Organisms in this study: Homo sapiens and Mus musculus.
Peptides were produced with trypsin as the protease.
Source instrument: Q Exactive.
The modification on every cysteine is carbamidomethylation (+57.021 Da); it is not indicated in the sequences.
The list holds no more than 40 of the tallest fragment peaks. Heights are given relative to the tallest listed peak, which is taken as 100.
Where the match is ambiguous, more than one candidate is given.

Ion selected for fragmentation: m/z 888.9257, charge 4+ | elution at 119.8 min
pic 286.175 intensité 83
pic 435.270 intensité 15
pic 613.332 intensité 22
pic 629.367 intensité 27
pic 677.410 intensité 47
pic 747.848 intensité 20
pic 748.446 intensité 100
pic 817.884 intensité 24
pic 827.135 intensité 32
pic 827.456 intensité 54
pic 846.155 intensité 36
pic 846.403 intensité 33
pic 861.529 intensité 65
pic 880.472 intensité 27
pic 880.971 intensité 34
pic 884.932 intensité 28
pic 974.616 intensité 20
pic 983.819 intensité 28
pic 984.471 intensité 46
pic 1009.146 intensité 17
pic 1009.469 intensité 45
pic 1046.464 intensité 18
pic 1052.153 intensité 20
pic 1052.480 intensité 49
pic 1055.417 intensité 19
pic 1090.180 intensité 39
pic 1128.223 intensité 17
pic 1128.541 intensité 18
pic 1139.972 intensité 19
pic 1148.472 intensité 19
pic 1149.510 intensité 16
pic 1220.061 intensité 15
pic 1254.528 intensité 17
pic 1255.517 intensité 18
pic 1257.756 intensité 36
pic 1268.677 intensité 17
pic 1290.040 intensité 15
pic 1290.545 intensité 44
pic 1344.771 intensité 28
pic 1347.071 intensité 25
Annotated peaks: 286.175 -> b3 | 435.270 -> y3 | 629.367 -> y11++ | 677.410 -> y5 | 748.446 -> y6 | 861.529 -> y7 | 974.616 -> y8 | 1009.146 -> y26+++ | 1052.153 -> y27+++ | 1052.480 -> y27+++ M+1 | 1055.417 -> b18++ | 1139.972 -> b20-NH3++ | 1148.472 -> b20++ | 1220.061 -> y21-NH3++ | 1254.528 -> b22++ | 1290.040 -> b23++ | 1290.545 -> b23++ M+1 | 1344.771 -> y12
Candidate peptides: {"TALLESDEHTCPTCHQNDVSPDALIANKFLR": "90%"}
Molecular formula: C150H238N44O52S2
Calculated monoisotopic mass: 3551.6773 Da
Precursor error: -1.0 ppm
Intensity explained: 49%
Cleavages seen: 12 of 30
Stretches of unproven order: T1-L3, S6-D18, P21-D22, N27-K28, F29-R31